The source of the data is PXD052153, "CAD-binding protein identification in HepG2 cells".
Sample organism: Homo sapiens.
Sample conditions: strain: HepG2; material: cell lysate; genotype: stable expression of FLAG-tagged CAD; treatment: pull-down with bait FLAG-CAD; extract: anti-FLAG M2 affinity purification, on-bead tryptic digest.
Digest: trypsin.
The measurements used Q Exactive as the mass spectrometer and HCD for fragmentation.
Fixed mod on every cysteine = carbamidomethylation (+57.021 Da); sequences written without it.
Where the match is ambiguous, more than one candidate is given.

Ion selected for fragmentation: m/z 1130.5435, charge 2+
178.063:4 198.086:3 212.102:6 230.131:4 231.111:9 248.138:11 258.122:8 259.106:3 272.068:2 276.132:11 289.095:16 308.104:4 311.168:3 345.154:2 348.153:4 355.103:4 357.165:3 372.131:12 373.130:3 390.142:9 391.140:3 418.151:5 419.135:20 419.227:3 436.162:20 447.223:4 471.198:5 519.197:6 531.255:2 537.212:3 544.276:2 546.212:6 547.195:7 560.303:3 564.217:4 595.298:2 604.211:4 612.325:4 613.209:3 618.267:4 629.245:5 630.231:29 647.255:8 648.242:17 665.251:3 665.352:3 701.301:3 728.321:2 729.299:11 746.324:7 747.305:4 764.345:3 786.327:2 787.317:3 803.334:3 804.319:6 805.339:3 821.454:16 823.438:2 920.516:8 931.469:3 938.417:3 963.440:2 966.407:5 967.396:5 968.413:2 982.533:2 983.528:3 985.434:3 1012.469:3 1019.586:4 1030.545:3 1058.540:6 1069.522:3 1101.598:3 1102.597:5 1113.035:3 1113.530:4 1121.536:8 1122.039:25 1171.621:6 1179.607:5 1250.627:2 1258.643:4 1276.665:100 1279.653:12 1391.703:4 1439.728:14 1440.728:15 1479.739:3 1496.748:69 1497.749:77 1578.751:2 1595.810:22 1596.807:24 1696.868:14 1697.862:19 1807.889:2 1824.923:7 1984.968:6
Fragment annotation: {"248.14": "a2", "258.12": "b2-18", "259.11": "b2-17", "276.13": "b2", "289.10": "int. CQ", "308.10": "int. FC", "348.15": "int. PSY", "372.13": "int. CQT-18", "390.14": "int. CQT", "418.15": "b3-18", "419.14": "b3-17", "436.16": "b3", "447.22": "int. PSYV", "537.21": "int. FCQT", "546.21": "b4-18", "547.20": "b4-17", "560.30": "int. PSYVL", "564.22": "b4", "612.33": "int. PCVVR", "647.26": "b5-18", "648.24": "b5-17", "665.35": "y6", "746.32": "b6-18", "747.31": "b6-17", "764.35": "b6", "804.32": "b7-17", "821.45": "y7", "920.52": "y8", "963.44": "b16-17^2", "966.41": "b8-18", "967.40": "b8-17", "1012.47": "b17-18^2", "1019.59": "y9", "1069.52": "b18-17^2", "1121.54": "precursor-18^2", "1122.04": "precursor-17^2", "1179.61": "y10", "1258.64": "y11-18", "1276.67": "y11", "1439.73": "y12", "1440.73": "y12 isotope", "1479.74": "y13-17", "1496.75": "y13", "1497.75": "y13 isotope", "1595.81": "y14", "1596.81": "y14 isotope", "1696.87": "y15", "1697.86": "y15 isotope", "1807.89": "y16-17", "1824.92": "y16", "1984.97": "y17"}
Top hit: QFCQTVGYPCVVRPSYVLS
How sure: 99%
Modifications: only the fixed ones | Formula: C101H154N26O29S2 | Bond coverage: 12 of 18 | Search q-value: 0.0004 | Protein: Multifunctional protein CAD (CAD, P27708) | Protein positions: 1076-1094 | Neutral mass: 2259.072 Da | Cleavage: one end was not made by the enzyme